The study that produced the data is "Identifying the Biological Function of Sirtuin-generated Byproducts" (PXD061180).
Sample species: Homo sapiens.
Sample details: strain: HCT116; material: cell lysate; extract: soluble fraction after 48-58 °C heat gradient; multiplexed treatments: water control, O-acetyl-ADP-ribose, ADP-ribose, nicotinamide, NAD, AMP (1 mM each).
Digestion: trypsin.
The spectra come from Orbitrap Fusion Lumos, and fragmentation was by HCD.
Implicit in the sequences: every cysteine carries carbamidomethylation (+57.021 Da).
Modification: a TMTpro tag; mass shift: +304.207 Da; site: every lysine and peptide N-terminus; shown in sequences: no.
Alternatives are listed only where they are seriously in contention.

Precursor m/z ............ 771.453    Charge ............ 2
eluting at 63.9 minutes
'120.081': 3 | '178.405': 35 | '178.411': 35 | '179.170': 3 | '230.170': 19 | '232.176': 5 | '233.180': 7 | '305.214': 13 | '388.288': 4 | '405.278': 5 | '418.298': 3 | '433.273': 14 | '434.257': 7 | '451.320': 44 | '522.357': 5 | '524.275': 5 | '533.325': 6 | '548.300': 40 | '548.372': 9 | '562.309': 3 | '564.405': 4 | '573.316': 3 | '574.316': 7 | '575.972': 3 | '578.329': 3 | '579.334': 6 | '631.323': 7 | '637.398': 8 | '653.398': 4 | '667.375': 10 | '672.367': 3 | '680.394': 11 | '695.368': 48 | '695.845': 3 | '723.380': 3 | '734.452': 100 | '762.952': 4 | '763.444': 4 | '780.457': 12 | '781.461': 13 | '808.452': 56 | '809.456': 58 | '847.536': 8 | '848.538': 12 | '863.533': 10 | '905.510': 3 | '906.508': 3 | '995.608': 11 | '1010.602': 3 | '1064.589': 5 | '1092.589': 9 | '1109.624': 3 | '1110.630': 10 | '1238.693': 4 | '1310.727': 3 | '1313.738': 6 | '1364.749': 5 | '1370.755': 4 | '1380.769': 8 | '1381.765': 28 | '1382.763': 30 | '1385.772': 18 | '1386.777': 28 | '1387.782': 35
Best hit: QDFLPWK, 0.99
Mods: only the fixed ones
Elemental formula: C62[13C]14H114N12[15N]4O17
Backbone bonds with an ion: 6 of 6
Precursor neutral mass: 1540.891 Da
Order not shown by the fragments: none
Annotation: 120.081 -> F immonium, 305.214 -> cleaved tag, 405.278 -> a1, 433.273 -> b1, 451.320 -> y1, 548.300 -> b2, 637.398 -> y2, 667.375 -> a3, 695.368 -> b3, 734.452 -> y3, 780.457 -> a4, 808.452 -> b4, 809.456 -> b4 13C, 847.536 -> y4, 905.510 -> b5, 1109.624 -> y6